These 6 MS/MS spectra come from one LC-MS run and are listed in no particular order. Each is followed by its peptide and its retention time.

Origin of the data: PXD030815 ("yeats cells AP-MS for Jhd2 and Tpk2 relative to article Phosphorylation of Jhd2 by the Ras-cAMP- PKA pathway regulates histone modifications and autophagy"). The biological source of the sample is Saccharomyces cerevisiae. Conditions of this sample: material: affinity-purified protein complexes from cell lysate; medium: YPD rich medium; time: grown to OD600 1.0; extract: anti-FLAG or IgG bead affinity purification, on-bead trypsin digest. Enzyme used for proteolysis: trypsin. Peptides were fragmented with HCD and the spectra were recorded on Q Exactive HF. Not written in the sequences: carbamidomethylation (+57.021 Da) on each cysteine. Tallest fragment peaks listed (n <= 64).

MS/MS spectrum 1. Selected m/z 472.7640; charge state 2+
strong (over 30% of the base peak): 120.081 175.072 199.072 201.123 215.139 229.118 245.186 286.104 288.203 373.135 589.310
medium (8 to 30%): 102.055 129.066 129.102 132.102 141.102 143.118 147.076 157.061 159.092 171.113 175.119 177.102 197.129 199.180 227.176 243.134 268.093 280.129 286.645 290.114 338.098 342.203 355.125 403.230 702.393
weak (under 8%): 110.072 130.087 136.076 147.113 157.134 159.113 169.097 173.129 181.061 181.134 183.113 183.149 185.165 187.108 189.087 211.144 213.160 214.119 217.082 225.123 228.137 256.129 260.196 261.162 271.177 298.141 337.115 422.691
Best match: ELLWDLR (firm, 98%)
Ions assigned: a(1) 102.055 | immonium W 159.092 | y(1) 175.119 | a(2) 215.139 | b(2)-H2O 225.123 | b(2) 243.134 | y(2)-NH3 271.177 | y(4)-NH3++ 286.645 | y(2) 288.203 | y(3) 403.230 | y(4) 589.310 | y(5) 702.393
RT (min): 49.4

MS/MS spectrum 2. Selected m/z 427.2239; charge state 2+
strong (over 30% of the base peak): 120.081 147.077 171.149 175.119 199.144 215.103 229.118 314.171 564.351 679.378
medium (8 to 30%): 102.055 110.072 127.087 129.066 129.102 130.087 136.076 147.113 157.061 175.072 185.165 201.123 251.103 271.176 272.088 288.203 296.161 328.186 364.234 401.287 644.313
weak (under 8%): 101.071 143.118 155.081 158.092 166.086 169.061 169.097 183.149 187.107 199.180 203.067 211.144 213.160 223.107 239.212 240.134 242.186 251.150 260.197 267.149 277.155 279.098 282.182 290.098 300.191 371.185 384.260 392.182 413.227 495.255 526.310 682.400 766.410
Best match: SSDYLIR (firm, 99%)
Ions assigned: immonium Y 136.076 | a(2) 147.077 | b(2)-H2O 157.061 | y(1)-NH3 158.092 | b(2) 175.072 | y(1) 175.119 | y(2)-NH3 271.176 | b(3)-H2O 272.088 | y(2) 288.203 | b(3) 290.098 | y(3)-NH3 384.260 | internal DYL 392.182 | y(3) 401.287 | y(4) 564.351 | y(5) 679.378 | y(6) 766.410
RT (min): 13.7

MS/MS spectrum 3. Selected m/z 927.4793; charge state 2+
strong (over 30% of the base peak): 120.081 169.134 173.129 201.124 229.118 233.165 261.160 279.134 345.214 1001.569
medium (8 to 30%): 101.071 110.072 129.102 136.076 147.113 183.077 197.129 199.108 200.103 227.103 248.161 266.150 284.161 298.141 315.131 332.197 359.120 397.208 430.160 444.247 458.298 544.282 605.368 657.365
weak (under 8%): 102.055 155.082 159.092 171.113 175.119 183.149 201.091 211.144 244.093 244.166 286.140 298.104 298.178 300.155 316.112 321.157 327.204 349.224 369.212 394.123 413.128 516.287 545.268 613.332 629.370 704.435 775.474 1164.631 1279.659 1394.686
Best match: FIAQDDYPEAVFLPTK (good, 90%)
Ions assigned: immonium Q 101.071 | immonium E 102.055 | immonium F 120.081 | y(1)-H2O 129.102 | immonium Y 136.076 | y(1) 147.113 | internal AV 171.113 | internal LP-CO 183.149 | internal PT 199.108 | internal AQ 200.103 | internal LP 211.144 | internal PE 227.103 | a(2) 233.165 | internal QD 244.093 | y(2) 248.161 | b(2) 261.160 | internal PEA 298.141 | internal EAV 300.155 | internal AQD 315.131 | y(3)-H2O 327.204 | b(3) 332.197 | y(3) 345.214 | internal QDD 359.120 | internal DDY 394.123 | internal PEAV 397.208 | internal AQDD 430.160 | y(8)-NH3++ 444.247 | y(4) 458.298 | y(5) 605.368 | internal PEAVFL 657.365 | y(6) 704.435 | y(7) 775.474 | y(9) 1001.569 | y(10) 1164.631 | y(11) 1279.659 | y(12) 1394.686
RT (min): 55.2

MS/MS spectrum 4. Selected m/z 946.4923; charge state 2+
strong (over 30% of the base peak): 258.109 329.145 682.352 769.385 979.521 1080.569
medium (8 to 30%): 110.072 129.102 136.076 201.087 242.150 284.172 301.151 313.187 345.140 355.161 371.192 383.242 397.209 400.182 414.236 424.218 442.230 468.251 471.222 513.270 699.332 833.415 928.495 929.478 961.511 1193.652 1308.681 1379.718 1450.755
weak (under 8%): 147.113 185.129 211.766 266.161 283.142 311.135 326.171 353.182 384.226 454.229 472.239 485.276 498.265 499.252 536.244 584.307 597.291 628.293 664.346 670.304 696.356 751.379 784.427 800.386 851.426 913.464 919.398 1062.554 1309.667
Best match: AEGAIAADLTPISPSDVHK (firm, 99%)
Ions assigned: immonium H 110.072 | y(1)-H2O 129.102 | y(1) 147.113 | internal AI 185.129 | b(2) 201.087 | internal GAI 242.150 | b(3) 258.109 | y(2)-H2O 266.161 | y(2) 284.172 | a(4) 301.151 | b(4)-H2O 311.135 | internal GAIA 313.187 | b(4) 329.145 | internal EGAI 371.192 | y(3) 383.242 | a(5) 414.236 | b(5)-H2O 424.218 | b(5) 442.230 | a(6) 485.276 | y(4) 498.265 | b(6) 513.270 | internal PSDVH 536.244 | b(7) 584.307 | internal PISPSD 597.291 | y(6)-H2O 664.346 | y(6) 682.352 | b(8) 699.332 | y(7)-H2O 751.379 | y(7) 769.385 | b(10) 913.464 | y(9)-H2O 961.511 | y(9) 979.521 | y(10)-H2O 1062.554 | y(10) 1080.569 | y(11) 1193.652 | y(12) 1308.681 | y(13) 1379.718 | y(14) 1450.755
RT (min): 30.3

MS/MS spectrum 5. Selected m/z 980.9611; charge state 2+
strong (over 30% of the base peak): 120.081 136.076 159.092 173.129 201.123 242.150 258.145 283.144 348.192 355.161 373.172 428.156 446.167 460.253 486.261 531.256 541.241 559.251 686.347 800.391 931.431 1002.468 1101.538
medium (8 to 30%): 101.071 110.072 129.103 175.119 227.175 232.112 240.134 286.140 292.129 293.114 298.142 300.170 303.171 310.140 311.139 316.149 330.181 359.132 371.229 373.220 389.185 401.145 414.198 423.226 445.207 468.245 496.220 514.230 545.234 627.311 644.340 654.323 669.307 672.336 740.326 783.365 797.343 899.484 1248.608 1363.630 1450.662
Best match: SIFYSDFVAMNPESPTR (firm, 99%)
Ions assigned: immonium F 120.081 | immonium Y 136.076 | a(2) 173.129 | y(1) 175.119 | b(2) 201.123 | internal FY-CO 283.144 | internal SPT 286.140 | internal FY 311.139 | b(3)-H2O 330.181 | b(3) 348.192 | y(3) 373.220 | y(4) 460.253 | y(6) 686.347 | y(7)-NH3 783.365 | y(7) 800.391 | y(8) 931.431 | y(9) 1002.468 | y(10) 1101.538 | y(11) 1248.608 | y(12) 1363.630 | y(13) 1450.662
RT (min): 55.4

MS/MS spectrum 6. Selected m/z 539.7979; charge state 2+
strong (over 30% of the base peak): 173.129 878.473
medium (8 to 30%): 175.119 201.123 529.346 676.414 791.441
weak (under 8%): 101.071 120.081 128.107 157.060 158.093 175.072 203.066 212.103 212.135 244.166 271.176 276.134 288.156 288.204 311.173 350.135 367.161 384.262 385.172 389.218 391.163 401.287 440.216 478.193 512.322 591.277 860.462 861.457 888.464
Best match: SLSDFQILR (firm, 99%)
Ions assigned: immonium Q 101.071 | immonium F 120.081 | y(1)-NH3 158.093 | a(2) 173.129 | internal SD-CO 175.072 | y(1) 175.119 | b(2) 201.123 | internal SD 203.066 | y(2)-NH3 271.176 | internal FQ 276.134 | b(3) 288.156 | y(2) 288.204 | internal SDF 350.135 | y(3)-NH3 384.262 | b(4)-H2O 385.172 | internal FQI 389.218 | internal DFQ 391.163 | y(3) 401.287 | internal SDFQ 478.193 | y(4)-NH3 512.322 | y(4) 529.346 | y(5) 676.414 | y(6) 791.441 | y(7)-H2O 860.462 | y(7) 878.473
RT (min): 43.3